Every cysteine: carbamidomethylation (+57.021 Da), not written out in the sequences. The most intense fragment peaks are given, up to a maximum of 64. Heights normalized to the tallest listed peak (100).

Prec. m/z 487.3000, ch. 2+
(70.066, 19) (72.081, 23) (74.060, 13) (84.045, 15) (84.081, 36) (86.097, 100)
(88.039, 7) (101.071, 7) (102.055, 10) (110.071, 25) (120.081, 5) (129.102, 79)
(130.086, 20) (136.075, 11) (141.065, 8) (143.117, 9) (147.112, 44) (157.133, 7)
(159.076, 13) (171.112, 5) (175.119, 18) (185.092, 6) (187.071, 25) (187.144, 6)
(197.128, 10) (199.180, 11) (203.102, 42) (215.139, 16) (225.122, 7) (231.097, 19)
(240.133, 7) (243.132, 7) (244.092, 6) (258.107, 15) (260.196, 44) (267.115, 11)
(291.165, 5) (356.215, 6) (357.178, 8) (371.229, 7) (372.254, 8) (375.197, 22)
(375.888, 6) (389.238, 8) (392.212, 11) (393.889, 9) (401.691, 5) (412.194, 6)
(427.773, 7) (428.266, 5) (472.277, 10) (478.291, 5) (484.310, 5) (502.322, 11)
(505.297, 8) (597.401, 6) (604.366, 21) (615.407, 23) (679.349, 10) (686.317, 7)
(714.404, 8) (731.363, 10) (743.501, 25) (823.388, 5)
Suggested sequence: TEKLLEIK (99%)
Modified residues: none; Formula: C44H80N10O14; Calculated monoisotopic mass: 972.5855 Da; Precursor error: -0.1 ppm; Intensity explained: 60%; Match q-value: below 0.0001; Protein's organism: Bacillus atrophaeus; Measured neutral mass: 972.585 Da; Residues whose order the peaks leave open: T1-E2
Explained peaks:
74.06: a1
84.05: imm. E-H2O
84.08: imm. K-NH3
86.10: imm. L/I
102.06: imm. E
129.10: y1-H2O
130.09: y1-NH3
147.11: y1
203.10: a2
215.14: internal-LE-CO
225.12: internal-LE-H2O
231.10: b2
243.13: internal-LE
260.20: y2
356.22: internal-LLE
371.23: y3-H2O
372.25: y6++
389.24: y3
427.77: y7-H2O++
428.27: y7-NH3++
472.28: b4
478.29: parent-H2O++
484.31: y4-H2O
502.32: y4
597.40: y5-H2O
615.41: y5
714.40: b6
743.50: y6
Probably mixed in: GEAIVITSGK/2 at m/z 487.78, with b2 187.07, b3 258.11, y3 291.17, y4 392.21, y5 505.30, y6 604.37

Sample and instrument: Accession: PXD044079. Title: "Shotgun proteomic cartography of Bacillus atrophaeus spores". Taxonomy: Bacillus atrophaeus ATCC 9372. Sample conditions: strain: ATCC 9372; material: spores; extract: SDS-PAGE single band, trypsin digest. Proteolytic enzyme: trypsin. MS/MS acquired on Q Exactive HF.